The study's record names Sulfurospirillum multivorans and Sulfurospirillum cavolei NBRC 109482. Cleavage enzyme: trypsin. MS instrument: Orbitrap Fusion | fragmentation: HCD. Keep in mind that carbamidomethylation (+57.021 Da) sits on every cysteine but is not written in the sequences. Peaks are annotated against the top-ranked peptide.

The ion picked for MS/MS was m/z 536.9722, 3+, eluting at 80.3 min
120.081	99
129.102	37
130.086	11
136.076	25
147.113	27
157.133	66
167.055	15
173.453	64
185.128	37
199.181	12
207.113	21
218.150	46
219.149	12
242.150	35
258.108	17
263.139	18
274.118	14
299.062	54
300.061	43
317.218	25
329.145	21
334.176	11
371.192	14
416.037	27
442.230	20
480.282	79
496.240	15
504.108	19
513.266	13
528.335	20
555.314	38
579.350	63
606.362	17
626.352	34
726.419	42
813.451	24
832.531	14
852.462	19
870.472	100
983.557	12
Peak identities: 147.113 = y1, 218.150 = y2, 317.218 = y3, 480.282 = y4, 579.350 = y5, 726.419 = y6, 813.451 = y7, 870.472 = y8, 983.557 = y9, 185.128 = b2, 555.314 = b5, 626.352 = b6, 129.102 = y1-H2O, 130.086 = y1-NH3, 852.462 = y8-H2O, 157.133 = a2, 242.150 = int. LQ, 258.108 = int. QE, 263.139 = int. VY, 329.145 = int. QEA, 334.176 = int. SFV, 371.192 = int. LQE, 442.230 = int. LQEA, 120.081 = immonium F, 136.076 = immonium Y
Ranked matches:
1. ALLQEAIGSFVYVAK | confident, 99%
Modifications: none; Mass error: +1.5 ppm; Intensity explained: 72%; Bond coverage: 11 of 14; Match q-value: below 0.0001; From protein: RND efflux system, membrane fusion protein CmeA (SMUL_1359, A0AA86AKT9); Location: 320-334; Measured neutral mass: 1607.895 Da